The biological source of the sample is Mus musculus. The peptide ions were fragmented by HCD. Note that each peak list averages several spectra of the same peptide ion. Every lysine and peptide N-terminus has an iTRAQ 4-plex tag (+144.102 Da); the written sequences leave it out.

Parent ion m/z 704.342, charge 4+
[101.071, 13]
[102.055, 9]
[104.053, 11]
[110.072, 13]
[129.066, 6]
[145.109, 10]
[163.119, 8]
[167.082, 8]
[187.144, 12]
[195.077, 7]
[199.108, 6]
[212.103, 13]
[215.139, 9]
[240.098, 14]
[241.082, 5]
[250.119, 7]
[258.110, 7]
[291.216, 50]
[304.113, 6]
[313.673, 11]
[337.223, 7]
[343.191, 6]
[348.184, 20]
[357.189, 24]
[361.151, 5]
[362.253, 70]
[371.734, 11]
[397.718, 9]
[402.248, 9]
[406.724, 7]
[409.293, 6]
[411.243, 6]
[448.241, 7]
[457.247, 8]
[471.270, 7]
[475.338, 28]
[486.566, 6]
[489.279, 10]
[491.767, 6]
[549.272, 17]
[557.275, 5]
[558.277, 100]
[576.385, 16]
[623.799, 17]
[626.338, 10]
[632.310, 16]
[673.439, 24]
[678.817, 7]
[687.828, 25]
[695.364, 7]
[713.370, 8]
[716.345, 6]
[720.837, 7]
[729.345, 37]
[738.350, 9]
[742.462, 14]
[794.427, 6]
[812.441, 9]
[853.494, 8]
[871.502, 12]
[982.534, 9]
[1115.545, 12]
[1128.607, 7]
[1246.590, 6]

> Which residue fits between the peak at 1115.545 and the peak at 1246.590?
The peaks are 131.045 apart, matching methionine (M) with residue mass 131.040.

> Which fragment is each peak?
101.071: imm Q
102.055: imm E
104.053: imm M
110.072: imm H
145.109: cleaved tag
187.144: int TI-28
199.108: int PT
215.139: int TI
240.098: int EQ-18
258.110: int EQ
291.216: y1
304.113: int TSD
313.673: b5^2
337.223: y5^2
348.184: b6-18^2
357.189: b6^2
361.151: int MQT
362.253: y2
371.734: y6-98^2
397.718: b7-18^2
402.248: b3
406.724: b7^2
448.241: b8-18^2
457.247: b8^2
471.270: b4-18
475.338: y3
489.279: b4
549.272: y8^2
558.277: b10^2
576.385: y4
623.799: b11^2
626.338: b5
632.310: y21^4
673.439: y5
678.817: b12-18^2
687.828: b12^2
695.364: b6-18
713.370: b6
729.345: b13-18^2
738.350: b13^2
742.462: y6-98
794.427: b7-18
812.441: b7
871.502: y7-98
1115.545: b10
1128.607: y9-98
1246.590: b11

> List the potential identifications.
SGISHSVTSDMQTIEQES(ph)PTLAK
Match probability: 99%
Alternative assignments: n/a